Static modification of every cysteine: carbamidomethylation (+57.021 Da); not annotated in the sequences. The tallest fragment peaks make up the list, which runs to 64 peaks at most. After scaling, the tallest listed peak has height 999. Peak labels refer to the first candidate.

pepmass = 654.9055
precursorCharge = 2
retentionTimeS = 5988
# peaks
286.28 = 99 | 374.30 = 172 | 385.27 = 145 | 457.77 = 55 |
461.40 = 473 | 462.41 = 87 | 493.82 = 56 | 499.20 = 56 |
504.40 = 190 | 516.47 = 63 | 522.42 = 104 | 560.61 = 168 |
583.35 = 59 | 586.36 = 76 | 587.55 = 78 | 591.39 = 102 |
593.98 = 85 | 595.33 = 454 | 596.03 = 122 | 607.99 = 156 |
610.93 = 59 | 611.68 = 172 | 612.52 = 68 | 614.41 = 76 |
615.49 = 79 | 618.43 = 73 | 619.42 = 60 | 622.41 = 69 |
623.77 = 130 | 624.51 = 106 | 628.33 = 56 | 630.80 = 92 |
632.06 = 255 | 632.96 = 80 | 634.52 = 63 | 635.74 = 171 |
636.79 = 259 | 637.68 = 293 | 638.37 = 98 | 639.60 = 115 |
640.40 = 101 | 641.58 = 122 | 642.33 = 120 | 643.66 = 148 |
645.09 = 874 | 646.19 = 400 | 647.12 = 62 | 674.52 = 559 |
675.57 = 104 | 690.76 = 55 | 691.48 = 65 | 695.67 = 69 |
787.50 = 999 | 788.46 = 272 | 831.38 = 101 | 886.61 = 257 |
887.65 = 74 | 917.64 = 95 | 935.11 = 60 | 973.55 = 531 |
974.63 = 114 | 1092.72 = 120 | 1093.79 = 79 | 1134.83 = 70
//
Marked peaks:
522.42  y4
674.52  b5
787.50  b6 +I
504.40  y4-H2O
618.43  y5-NH3
675.57  b5 13C
788.46  b6 13C
Sequences that fit:
- RIKYLILDFK, moderate

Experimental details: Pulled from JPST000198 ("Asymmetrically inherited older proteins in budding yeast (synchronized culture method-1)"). Species sampled: Saccharomyces cerevisiae. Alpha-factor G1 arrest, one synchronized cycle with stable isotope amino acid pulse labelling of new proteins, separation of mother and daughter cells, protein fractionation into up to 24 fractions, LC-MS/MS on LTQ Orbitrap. Sample conditions: material: mother cells; treatment: alpha-factor synchronization; time: one cell cycle after G1 release; fraction: fraction 23. The digestion used trypsin. Instrument used: LTQ Orbitrap. Fragments were measured at unit resolution, so match them within 0.5 m/z.